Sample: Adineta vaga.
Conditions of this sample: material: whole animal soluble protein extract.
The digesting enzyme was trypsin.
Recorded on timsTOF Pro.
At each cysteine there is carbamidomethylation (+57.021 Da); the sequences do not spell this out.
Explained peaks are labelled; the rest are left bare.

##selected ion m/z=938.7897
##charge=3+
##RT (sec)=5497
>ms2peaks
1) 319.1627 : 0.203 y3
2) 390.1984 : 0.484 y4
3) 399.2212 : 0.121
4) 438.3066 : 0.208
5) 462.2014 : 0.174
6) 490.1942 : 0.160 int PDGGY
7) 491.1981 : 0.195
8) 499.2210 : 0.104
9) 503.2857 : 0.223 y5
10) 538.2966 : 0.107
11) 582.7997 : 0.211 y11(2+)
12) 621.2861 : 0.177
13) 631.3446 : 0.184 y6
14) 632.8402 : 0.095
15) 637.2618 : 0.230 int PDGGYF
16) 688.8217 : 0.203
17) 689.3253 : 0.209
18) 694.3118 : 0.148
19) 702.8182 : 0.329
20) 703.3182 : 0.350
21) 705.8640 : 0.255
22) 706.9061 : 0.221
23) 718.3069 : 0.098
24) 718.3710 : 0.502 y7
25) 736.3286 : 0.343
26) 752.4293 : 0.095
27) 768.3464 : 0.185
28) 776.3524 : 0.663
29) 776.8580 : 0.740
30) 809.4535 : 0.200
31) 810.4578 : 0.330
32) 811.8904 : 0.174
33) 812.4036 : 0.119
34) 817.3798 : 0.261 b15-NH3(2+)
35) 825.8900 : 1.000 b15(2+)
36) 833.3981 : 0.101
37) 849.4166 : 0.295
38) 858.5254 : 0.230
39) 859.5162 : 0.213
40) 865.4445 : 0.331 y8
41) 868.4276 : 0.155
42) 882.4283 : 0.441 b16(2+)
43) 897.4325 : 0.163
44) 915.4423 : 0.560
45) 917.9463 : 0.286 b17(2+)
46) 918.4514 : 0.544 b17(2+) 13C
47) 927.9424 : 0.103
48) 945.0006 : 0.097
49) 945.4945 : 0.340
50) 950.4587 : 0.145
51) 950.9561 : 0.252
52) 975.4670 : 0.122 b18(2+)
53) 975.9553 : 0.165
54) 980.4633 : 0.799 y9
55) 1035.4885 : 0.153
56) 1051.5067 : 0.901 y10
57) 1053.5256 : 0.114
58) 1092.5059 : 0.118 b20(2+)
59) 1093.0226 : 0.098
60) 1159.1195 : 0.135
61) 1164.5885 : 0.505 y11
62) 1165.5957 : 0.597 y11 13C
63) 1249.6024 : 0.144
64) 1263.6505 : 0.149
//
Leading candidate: ECGMKPVVPDGGYFILADFSQIAGDK
P(correct): 0.90
PTMs: only the fixed ones
Elemental formula: C126H192N30O39S2
Theoretical neutral mass: 2813.3404 Da
Precursor mass error: +2.4 ppm
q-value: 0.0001